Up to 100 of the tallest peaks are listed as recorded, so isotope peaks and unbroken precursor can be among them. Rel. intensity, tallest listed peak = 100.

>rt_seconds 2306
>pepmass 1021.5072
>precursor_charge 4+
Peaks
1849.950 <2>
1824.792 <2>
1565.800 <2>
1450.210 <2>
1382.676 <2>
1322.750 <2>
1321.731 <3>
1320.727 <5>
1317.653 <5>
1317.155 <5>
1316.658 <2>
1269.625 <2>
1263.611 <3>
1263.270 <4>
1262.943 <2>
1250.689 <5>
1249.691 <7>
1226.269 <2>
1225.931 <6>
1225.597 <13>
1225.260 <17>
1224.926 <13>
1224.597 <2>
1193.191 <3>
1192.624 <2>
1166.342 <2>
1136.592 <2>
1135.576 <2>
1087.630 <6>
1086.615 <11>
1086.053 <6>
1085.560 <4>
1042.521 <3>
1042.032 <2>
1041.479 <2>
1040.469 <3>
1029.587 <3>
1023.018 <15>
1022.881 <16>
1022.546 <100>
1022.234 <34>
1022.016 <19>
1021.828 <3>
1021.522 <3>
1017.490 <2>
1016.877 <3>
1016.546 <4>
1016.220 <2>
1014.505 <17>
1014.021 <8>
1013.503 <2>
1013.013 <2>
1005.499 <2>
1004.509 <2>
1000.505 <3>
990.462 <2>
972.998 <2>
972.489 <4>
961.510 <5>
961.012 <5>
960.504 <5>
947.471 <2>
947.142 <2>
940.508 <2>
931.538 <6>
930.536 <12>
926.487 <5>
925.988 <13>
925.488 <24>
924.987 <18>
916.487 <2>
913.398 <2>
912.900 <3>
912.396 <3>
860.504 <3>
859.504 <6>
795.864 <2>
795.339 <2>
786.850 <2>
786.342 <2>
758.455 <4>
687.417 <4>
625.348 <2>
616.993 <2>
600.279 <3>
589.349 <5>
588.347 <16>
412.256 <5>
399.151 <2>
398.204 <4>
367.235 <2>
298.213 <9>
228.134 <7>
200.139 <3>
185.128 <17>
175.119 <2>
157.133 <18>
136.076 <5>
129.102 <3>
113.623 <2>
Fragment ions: 175.119: y(1)+; 588.347: y(5)+; 687.417: y(6)+; 758.455: y(7)+; 859.504: y(8)+; 930.536: y(9)+; 1086.615: y(11)+; 1249.691: y(12)+; 625.348: y(12)++; 1320.727: y(13)+; 1565.800: y(15)+; 924.987: y(18)++; 616.993: y(18)+++; 960.504: y(19)++; 1042.032: y(20)++; 1085.560: y(21)++; 1316.658: y(25)++; 1224.597: y(34)+++; 185.128: b(2)+; 298.213: b(3)+; 412.256: b(4)+; 157.133: a(2)+; 200.139: int. LN-CO; 228.134: int. LN; 398.204: int. PSVN; 399.151: int. PGDE; 600.279: int. PSVNMA; 136.076: imm. Y; 589.349: y(5)+ M+1; 860.504: y(8)+ M+1; 925.488: y(18)++ M+1; 925.988: y(18)++ M+2; 926.487: y(18)++ M+3; 931.538: y(9)+ M+1; 961.012: y(19)++ M+1; 961.510: y(19)++ M+2; 1086.053: y(21)++ M+1; 1250.689: y(12)+ M+1; 1317.155: y(25)++ M+1; 1317.653: y(25)++ M+2; 1321.731: y(13)+ M+1
Sequence: AILNPGDEVLYHEPCYVSYAPSVNMAYGVATAVPTSKR (99%)
PTMs: none; Theoretical neutral mass: 4081.9918 Da; Precursor error: +1.9 ppm; Backbone bonds with an ion: 18 of 37; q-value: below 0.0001; Order not fixed by the main ion series: A1-I2, P5-E13, P14-V17, P21-V23, N24-M25, G28-V29, P34-K37

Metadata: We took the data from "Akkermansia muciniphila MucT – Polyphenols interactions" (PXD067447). Material from Akkermansia muciniphila ATCC BAA-835 was analysed. The proteins had been digested by trypsin. Measured on Orbitrap Exploris 480 (HCD).